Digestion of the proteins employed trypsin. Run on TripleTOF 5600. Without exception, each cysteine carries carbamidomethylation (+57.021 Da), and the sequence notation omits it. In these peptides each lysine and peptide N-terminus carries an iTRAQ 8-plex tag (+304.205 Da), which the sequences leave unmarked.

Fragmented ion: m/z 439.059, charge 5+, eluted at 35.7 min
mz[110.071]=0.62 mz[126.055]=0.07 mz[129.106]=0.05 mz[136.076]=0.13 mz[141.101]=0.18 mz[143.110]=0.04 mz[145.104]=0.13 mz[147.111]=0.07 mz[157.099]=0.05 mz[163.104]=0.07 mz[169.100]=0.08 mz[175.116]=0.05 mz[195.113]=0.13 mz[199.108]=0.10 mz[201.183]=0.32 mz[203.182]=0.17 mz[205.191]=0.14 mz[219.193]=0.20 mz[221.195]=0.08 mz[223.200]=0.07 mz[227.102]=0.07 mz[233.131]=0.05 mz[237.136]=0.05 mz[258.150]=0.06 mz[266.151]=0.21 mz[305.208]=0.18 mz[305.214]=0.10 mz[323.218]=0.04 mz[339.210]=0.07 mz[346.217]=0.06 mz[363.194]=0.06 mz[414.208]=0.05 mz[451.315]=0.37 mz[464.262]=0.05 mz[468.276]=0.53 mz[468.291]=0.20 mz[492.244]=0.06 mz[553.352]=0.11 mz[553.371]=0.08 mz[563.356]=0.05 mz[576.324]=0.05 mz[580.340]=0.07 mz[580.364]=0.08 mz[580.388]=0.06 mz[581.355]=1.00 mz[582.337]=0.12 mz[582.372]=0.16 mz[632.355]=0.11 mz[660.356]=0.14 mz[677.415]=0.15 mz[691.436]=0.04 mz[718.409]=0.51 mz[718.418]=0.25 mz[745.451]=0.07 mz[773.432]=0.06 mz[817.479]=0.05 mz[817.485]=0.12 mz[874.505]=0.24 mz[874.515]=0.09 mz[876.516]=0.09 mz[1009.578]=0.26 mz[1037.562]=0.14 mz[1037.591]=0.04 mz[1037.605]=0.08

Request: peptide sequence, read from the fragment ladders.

At charge 5+, a precursor m/z of 439.059 gives a neutral mass of 2190.259 Da.

Start at 19.018 (water plus a proton) and follow the y series from the C-terminus:
y1 451.315: +432.297 = K(+304.21)
y2 580.364: +129.049 = E
y3 677.415: +97.051 = P
From the final y ion to the full peptide (MH+): 1513.85 = a gap of unknown composition

The b ladder begins at 1.007 (a proton) and is read from the N-terminus:
b1 468.276: +467.269 = Y with the terminal +304.21
b2 581.355: +113.079 = L/I
b3 718.418: +137.063 = H
b4 817.485: +99.067 = V
b5 874.505: +57.020 = G
b6 1037.562: +163.057 = Y

b 1037.562 plus y 677.415 differs from the neutral mass plus two protons by 477.30 = a gap of unknown composition

Sequence with mass gaps: YLHVGY[477.30]PEK. L = Leu or Ile.

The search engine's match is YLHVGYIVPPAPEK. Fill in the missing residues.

- IVPPA: calculated 477.295, observed 477.30
The peptide's calculated mass is 2190.266 Da.

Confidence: 0.99
Explained peaks: 110.07 -> immonium H | 136.08 -> immonium Y | 157.10 -> int(VG) | 195.11 -> int(PP) | 199.11 -> int(PE-CO) | 227.10 -> int(PE) | 237.14 -> int(HV) | 266.15 -> int(PPA) | 305.21 -> intact tag | 339.21 -> y3++ | 451.32 -> y1 | 468.28 -> b1 | 492.24 -> int(PPAPE) | 553.37 -> a2 | 563.36 -> b2-H2O | 580.36 -> y2 | 581.36 -> b2 | 677.42 -> y3 | 718.42 -> b3 | 817.49 -> b4 | 874.51 -> b5 | 1009.58 -> a6 | 1037.56 -> b6